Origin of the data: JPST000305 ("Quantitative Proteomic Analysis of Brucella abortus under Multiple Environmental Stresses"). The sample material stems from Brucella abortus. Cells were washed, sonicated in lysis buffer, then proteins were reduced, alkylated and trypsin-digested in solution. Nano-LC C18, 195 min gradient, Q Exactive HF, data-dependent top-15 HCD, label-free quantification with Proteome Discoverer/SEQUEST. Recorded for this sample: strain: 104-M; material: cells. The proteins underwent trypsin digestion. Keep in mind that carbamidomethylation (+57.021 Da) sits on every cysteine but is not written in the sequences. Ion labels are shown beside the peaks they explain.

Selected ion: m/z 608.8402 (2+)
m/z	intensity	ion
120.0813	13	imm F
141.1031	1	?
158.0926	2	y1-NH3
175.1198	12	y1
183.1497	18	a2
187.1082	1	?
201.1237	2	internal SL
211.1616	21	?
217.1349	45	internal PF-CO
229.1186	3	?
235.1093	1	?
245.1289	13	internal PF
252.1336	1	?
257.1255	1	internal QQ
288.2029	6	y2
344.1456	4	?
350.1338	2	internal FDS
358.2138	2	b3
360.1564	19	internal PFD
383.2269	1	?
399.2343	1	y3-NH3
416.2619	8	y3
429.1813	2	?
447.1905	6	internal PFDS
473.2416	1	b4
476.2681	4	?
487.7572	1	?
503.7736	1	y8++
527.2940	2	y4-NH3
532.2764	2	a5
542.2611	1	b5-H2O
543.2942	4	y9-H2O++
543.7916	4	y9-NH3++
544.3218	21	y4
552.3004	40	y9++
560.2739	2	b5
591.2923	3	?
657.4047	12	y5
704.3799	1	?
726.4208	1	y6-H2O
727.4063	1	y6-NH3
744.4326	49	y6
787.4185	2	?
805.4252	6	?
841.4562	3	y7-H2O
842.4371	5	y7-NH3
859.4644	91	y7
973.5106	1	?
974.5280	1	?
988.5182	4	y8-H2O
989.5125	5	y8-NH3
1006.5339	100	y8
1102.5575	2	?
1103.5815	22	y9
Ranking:
* LPFDSLQQLR	99%
PTMs: none
Formula: C55H89N15O16
Theoretical neutral mass: 1215.6612 Da
Share of listed intensity explained: 90%
Cleavages seen: 9 of 9
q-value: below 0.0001
Protein match: NADH-quinone oxidoreductase (nuoG, Q57DU5)
Protein positions: 609-618
Organism: Brucella abortus
Measured neutral mass: 1215.666 Da